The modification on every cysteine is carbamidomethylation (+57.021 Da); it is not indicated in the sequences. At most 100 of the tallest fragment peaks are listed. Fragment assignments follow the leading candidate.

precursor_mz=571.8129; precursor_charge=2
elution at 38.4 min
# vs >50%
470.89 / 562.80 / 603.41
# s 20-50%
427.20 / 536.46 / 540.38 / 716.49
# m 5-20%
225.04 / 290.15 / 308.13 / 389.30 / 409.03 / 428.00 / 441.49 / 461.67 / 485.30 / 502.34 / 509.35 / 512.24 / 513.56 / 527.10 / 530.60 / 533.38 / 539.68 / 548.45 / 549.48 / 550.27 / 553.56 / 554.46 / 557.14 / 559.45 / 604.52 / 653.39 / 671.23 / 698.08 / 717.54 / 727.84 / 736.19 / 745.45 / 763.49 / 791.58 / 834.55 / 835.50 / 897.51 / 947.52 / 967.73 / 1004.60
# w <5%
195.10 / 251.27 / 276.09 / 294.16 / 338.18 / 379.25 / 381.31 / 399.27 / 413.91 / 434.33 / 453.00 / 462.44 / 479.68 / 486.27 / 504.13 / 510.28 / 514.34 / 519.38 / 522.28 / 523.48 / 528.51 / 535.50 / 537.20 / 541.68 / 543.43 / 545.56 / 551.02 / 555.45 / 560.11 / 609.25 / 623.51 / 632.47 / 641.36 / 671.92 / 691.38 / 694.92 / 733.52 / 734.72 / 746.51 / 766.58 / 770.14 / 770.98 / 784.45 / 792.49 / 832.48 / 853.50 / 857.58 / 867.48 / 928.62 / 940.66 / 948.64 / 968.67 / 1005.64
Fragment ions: y3 +LTR at 389.30 | y4 +I at 502.34 | y5 +T at 603.41 | y6 +I at 716.49 | y7 +H at 853.50 | y8++ +S at 470.89 | b3 +SDS at 290.15 | b4 +H at 427.20 | b5 +I at 540.38 | b6 +T at 641.36 | b8 +IL at 867.48 | b4-H2O at 409.03 | b5-H2O at 522.28 | a4 at 399.27 | precursor-H2O++ at 562.80 | b4 iso1 at 428.00 | y5 iso1 at 604.52 | y6 iso1 at 717.54
Peptide call: SDSHITILTR (prob. 99%)
Modified residues: none; Elemental formula: C48H83N15O17; Share of listed intensity explained: 46%; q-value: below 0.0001; Observed mass: 1141.611 Da

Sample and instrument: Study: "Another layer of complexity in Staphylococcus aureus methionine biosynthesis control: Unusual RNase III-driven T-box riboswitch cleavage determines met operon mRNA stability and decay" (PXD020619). The sample derives from Staphylococcus aureus subsp. aureus str. Newman. Conditions of this sample: strain: Newman; material: cells; medium: chemically defined medium without methionine; treatment: methionine addition after methionine deprivation; dose: 10 mM methionine; time: 240 min after methionine addition; method: Orbitrap Elite, label-free. The digest was prepared with trypsin. The technique used to fragment the peptides was CID. Fragments were measured at unit resolution, so match them within 0.5 m/z.